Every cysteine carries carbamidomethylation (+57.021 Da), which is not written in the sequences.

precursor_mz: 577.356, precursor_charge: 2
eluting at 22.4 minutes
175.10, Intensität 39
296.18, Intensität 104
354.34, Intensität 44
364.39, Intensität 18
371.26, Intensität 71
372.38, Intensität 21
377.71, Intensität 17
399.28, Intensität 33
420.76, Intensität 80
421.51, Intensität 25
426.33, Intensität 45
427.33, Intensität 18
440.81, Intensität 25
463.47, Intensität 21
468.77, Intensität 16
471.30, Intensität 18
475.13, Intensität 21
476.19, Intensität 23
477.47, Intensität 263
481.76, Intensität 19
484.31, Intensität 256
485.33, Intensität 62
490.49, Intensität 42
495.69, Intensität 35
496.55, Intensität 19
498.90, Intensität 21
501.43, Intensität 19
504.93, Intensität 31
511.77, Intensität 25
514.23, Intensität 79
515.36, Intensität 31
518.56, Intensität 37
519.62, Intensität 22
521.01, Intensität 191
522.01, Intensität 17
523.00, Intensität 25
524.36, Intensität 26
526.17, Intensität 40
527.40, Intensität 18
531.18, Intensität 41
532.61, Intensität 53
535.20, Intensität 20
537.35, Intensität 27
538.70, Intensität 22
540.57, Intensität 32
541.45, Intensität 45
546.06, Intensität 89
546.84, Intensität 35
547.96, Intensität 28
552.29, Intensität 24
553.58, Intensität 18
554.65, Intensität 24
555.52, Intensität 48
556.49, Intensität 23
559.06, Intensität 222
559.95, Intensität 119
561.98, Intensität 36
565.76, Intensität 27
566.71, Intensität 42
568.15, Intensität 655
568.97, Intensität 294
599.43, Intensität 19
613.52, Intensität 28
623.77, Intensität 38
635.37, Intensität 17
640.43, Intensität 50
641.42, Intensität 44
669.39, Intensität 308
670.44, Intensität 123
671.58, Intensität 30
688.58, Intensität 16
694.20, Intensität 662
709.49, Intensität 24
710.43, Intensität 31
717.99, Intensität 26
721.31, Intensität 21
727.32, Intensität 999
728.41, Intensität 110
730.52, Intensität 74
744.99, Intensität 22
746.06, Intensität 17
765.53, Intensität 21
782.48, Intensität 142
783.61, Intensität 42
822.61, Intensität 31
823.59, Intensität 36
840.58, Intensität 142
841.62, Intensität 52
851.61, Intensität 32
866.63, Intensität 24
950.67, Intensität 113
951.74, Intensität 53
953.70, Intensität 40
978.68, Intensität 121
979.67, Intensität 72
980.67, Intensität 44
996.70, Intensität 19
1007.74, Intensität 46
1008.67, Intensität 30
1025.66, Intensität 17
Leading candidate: LSIIGRPNVGK, secure
Cleavages seen: 9 of 10 | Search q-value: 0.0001 | Precursor neutral mass: 1152.697 Da
Ion assignments: 514.23 = y5; 727.32 = y7; 840.58 = y8; 953.70 = y9; 477.47 = y9++; 521.01 = y10++; 484.31 = b5; 640.43 = b6; 851.61 = b8; 950.67 = b9; 1007.74 = b10; 710.43 = y7-NH3; 296.18 = b3-H2O; 568.15 = precursor-H2O++; 485.33 = b5 M+1; 515.36 = y5 M+1; 728.41 = y7 M+1; 841.62 = y8 M+1; 951.74 = b9 M+1; 1008.67 = b10 M+1

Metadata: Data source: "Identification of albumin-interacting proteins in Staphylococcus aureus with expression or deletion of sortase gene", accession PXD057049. The sample is from Staphylococcus aureus. The sample: genotype: wild type; treatment: albumin bait; extract: albumin pull-down. Proteins were digested with trypsin. Setup: LTQ Orbitrap Elite, CID. Low-resolution MS/MS; allow 0.5 m/z on fragment masses.